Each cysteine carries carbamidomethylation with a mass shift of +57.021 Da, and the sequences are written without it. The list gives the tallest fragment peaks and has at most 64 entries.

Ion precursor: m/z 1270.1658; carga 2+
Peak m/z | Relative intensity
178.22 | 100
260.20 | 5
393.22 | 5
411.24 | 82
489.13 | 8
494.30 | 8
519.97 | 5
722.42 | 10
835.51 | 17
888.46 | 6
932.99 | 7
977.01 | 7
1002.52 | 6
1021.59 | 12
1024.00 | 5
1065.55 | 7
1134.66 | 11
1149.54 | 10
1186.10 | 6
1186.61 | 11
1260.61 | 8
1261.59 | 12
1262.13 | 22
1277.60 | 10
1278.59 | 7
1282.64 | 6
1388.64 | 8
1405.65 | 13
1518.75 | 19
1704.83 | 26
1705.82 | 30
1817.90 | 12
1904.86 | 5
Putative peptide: APK[+114.0429]PTLLWLQQFDTEYSFLK
ID confidence: confident, 99%
Modifications: a diglycine remnant of ubiquitin on K3 | Elemental formula: C121H179N27O33 | Calculated monoisotopic mass: 2538.3159 Da | Matched intensity: 60% | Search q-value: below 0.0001 | Taxon: Homo sapiens
Fragment assignments: 260.20 = y2, 494.30 = y4, 1149.54 = y9, 1277.60 = y10, 1405.65 = y11, 1518.75 = y12, 1704.83 = y13, 1817.90 = y14, 1186.10 = y18 2+, 411.24 = b3, 722.42 = b6, 835.51 = b7, 1021.59 = b8, 1134.66 = b9, 1388.64 = y11-NH3, 393.22 = b3-H2O, 932.99 = b15-H2O 2+, 1186.61 = y18 2+ isotope, 1705.82 = y13 isotope

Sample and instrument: The sample analysed here came from Homo sapiens. The proteins were cleaved with trypsin. The fragmentation method was HCD, and the measurements were made on Orbitrap Fusion Lumos.